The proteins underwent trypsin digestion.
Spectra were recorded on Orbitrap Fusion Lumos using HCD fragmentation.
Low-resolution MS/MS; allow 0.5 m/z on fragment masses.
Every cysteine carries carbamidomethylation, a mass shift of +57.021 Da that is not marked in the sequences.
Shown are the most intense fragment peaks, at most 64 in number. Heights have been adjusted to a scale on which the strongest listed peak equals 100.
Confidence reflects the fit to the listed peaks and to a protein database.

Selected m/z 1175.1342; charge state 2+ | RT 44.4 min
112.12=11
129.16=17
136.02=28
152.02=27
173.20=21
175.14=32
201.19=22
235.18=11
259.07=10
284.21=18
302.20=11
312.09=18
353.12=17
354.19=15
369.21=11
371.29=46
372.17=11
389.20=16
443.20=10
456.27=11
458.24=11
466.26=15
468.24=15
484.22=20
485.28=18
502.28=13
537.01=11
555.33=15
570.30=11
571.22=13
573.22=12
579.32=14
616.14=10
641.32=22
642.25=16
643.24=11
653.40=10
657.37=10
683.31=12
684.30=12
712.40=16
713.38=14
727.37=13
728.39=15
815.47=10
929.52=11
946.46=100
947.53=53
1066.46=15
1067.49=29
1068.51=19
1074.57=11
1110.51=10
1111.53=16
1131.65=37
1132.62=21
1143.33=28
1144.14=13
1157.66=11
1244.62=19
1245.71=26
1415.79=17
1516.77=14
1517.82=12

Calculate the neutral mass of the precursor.
With 1.00728 as the proton mass, (m/z − 1.00728) × 2 = 2348.254 Da.

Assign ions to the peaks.
a2+ at 173.20, y1+ at 175.14, b2+ at 201.19, b3-H2O+ at 284.21, b3+ at 302.20, y3+ at 371.29, y3+ M+1 at 372.17, b4+ at 389.20, y4-NH3+ at 468.24, b5-H2O+ at 484.22, y4+ at 485.28, b5+ at 502.28, b6-H2O+ at 555.33, b6+ at 573.22, y6+ at 641.32, y7+ at 712.40, b8-H2O+ at 815.47, y9-NH3+ at 929.52, y9+ at 946.46, y9+ M+1 at 947.53, y10+ at 1074.57, y11+ at 1131.65, y11+ M+1 at 1132.62, y12+ at 1244.62, y14+ at 1415.79, y15+ at 1516.77, y15+ M+1 at 1517.82

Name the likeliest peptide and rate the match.
SLTSLAM(ox)LTGNLGKPHAGVNPVR
Reliability: firm
Other possibilities: -

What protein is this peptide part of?
Formate dehydrogenase H (fdhF, P07658), residues 311 to 333.

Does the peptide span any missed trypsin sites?
It has none.

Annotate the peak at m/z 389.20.
Ion b4+ is the peak at m/z 389.20: the first 4 residues (SLTS), charge 1+.